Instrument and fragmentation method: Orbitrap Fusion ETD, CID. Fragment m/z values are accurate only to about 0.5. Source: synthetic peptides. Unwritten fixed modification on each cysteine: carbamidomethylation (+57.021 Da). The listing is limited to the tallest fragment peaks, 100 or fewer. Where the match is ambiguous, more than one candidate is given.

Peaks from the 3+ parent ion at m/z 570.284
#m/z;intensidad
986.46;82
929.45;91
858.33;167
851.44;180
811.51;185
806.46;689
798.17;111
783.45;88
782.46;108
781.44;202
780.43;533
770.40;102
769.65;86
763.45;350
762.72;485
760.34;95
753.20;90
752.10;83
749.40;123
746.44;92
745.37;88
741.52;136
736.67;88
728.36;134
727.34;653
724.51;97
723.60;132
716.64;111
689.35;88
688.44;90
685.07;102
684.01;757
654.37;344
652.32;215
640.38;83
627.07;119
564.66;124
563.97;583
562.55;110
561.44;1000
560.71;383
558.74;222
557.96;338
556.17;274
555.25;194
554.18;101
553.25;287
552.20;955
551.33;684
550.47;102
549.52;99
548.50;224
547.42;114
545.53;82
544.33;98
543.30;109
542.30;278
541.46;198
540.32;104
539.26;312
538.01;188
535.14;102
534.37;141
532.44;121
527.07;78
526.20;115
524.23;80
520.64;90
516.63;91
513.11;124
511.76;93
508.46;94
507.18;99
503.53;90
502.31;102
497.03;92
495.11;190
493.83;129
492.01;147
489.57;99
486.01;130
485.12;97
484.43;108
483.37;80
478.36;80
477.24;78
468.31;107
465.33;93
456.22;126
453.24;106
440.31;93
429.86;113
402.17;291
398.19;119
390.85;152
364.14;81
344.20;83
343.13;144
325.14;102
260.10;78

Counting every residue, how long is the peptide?
Residues: 18.

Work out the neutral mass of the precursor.
The expression (m/z − 1.00728) × 3 evaluates to 1707.830 Da.

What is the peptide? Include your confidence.
1. PSASPTADMAGALHPSAK: 0.99

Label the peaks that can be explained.
b4-H2O 325.14 | b4 343.13 | y4 402.17 | b9++ 429.86 | b10++ 465.33 | b11++ 493.83 | b6-NH3 524.23 | y5 539.26 | y5 13C 540.32 | y6 652.32 | b14++ 654.37 | y14++ 684.01 | b8 or y15++ 727.34 | b16++ 746.44 | y16++ 762.72 | y8 780.43 | y8 13C 781.44 | y17++ 806.46 | y9 851.44 | b9 858.33 | b10 929.45 | b11 986.46

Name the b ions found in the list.
b4, b9, b10, b11, b14 and b16.

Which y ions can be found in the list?
y4, y5, y6, y8, y9, y14, y16 and y17.

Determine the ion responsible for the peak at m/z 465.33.
That's b10++ at m/z 465.33, in other words the first 10 residues (PSASPTADMA), charge 2+.